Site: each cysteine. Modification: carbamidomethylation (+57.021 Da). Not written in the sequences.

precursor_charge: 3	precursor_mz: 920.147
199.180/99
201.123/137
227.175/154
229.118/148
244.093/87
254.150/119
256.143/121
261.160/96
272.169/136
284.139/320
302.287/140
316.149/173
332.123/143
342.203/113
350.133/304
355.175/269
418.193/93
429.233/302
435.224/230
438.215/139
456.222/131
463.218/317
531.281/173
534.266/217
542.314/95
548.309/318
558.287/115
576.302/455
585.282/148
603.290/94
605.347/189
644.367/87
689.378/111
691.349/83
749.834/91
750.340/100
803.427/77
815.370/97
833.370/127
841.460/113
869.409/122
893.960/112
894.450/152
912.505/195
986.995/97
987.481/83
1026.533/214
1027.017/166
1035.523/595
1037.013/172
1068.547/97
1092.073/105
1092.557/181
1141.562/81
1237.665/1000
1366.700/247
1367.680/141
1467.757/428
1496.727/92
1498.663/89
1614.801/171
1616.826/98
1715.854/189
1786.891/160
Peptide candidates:
  FSDLLIPWATFTEPEVAHVGLYPR (99%)
Mods: none
Molecular formula: C132H192N30O35
Theoretical neutral mass: 2757.4166 Da
Explained intensity: 74%
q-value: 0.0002
Source protein: Mercuric reductase A (Esi_0098_0083, D7G9I3)
Position in protein: 261-284
Protein's organism: Ectocarpus siliculosus
Measured neutral mass: 2757.419 Da
Peaks accounted for: [(272.169, "y2"), (548.309, "y4"), (605.347, "y5"), (841.460, "y7"), (912.505, "y8"), (1237.665, "y11"), (1366.700, "y12"), (1467.757, "y13"), (1614.801, "y14"), (1715.854, "y15"), (1786.891, "y16"), (893.960, "y16^2"), (986.995, "y17^2"), (1035.523, "y18^2"), (1092.073, "y19^2"), (350.133, "b3"), (463.218, "b4"), (576.302, "b5"), (689.378, "b6"), (1026.533, "y18-H2O^2"), (1027.017, "y18-NH3^2"), (332.123, "b3-H2O"), (558.287, "b5-H2O"), (1068.547, "b19-H2O^2"), (435.224, "a4"), (199.180, "int LL-CO"), (201.123, "int DL-CO"), (227.175, "int LL"), (229.118, "int DL"), (256.143, "int PW-CO"), (284.139, "int PW"), (316.149, "int SDL"), (342.203, "int DLL"), (355.175, "int PWA"), (429.233, "int SDLL"), (456.222, "int PWAT"), (534.266, "int PEVAH"), (603.290, "int PWATF")]

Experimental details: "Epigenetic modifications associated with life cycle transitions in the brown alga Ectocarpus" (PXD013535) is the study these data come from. Species of origin: Ectocarpus siliculosus. Sample details: strain: Ec32; material: histones from isolated nuclei; extract: acid-extracted histones, SDS-PAGE gel band, protease digest. The digestion used trypsin. Acquired on Q Exactive HF-X with HCD.